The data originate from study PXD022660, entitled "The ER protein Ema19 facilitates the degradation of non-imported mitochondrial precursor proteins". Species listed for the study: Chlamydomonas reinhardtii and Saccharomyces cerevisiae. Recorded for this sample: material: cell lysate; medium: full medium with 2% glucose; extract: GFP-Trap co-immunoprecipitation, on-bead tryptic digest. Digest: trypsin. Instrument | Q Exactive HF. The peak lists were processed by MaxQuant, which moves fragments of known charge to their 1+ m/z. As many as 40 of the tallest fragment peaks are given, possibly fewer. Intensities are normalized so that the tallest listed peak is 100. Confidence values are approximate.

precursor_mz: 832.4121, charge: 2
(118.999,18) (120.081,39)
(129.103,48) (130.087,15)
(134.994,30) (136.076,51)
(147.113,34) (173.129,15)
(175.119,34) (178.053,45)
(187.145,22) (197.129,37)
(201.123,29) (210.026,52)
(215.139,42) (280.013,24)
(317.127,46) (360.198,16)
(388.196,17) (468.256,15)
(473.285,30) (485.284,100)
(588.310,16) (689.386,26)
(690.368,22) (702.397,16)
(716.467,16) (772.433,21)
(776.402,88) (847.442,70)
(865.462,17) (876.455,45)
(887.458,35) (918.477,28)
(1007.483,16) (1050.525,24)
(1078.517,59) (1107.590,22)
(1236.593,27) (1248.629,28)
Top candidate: MANVGIAMGINGSDVSK
P(correct): 90%
Modifications: none; Formula: C68H118N20O24S2; Calculated mass: 1662.8069 Da; Bond coverage: 5 of 16; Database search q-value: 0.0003; Order not fixed by the main ion series: M1-N3, G5-I6, M8-S16
Interpreted peaks:
129.103	y1-18
130.087	y1-17
147.113	y1
317.127	b3
1007.483	y10
1078.517	y11
1248.629	y13